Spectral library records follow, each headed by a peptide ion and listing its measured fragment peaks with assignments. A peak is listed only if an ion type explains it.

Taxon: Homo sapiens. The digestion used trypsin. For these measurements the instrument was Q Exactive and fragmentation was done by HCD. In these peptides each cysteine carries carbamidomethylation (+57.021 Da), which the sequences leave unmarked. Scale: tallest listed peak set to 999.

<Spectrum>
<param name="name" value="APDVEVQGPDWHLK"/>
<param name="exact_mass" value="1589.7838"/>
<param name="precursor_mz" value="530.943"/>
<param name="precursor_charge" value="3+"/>
<mz>110.072 129.104 130.088 141.104 147.115 169.100 260.200 398.220 426.726 512.244 540.279 583.329 611.316 795.420 852.454 963.484</mz>
<rel_int>470 965 437 464 962 243 532 451 219 572 355 336 238 537 999 373</rel_int>
<label>"H immonium" "y1-H2O" "y1-NH3" "a2" "y1" "b2" "y2" "y6 2+" "y7 2+" "b5" "y9 2+" "y4" "b6" "y6" "y7" "y8-NH3"</label>
</Spectrum>
Confidence: very high

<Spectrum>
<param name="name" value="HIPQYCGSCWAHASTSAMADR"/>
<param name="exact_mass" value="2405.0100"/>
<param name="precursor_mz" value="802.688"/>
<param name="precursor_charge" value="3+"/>
<mz>175.121 223.158 226.121 251.153 523.747 563.262 650.311 719.309 751.359 804.347 838.386 909.423 965.893 1021.421 1029.932 1046.480 1069.444 1069.933 1078.441 1117.524 1303.616 1463.610 1607.673</mz>
<rel_int>142 999 117 593 46 27 34 100 67 37 178 179 157 50 27 182 49 82 852 124 107 34 42</rel_int>
<label>"y1" "a2" "internal-PQ" "b2" "y10 2+" "y5" "y6" "y19 3+" "y7" "y15 2+" "y8" "y9" "y17 2+" "y18-NH3 2+" "y18 2+" "y10" "y19-H2O 2+" "y19-NH3 2+" "y19 2+" "y11" "y12" "y13" "y15"</label>
</Spectrum>
Confidence: very high

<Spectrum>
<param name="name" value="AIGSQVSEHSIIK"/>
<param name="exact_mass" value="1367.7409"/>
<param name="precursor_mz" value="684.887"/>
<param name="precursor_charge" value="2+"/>
<mz>101.072 102.056 110.073 129.104 130.088 147.115 157.135 185.131 214.160 216.100 242.151 260.200 273.123 457.248 460.317 512.281 564.321 592.825 597.380 649.370 813.457 912.519 1109.570 1127.608 1184.643</mz>
<rel_int>237 112 220 473 187 431 999 408 104 108 135 187 141 84 96 107 115 382 126 123 546 395 94 82 507</rel_int>
<label>"Q immonium" "E immonium" "H immonium" "y1-H2O" "y1-NH3" "y1" "a2" "b2" "a3" "internal-SQ" "b3" "y2" "internal-GSQ" "b5" "y4" "y9-NH3 2+" "y10 2+" "y11 2+" "y5" "y12 2+" "y7" "y8" "b11" "y10" "y11"</label>
</Spectrum>
Confidence: very high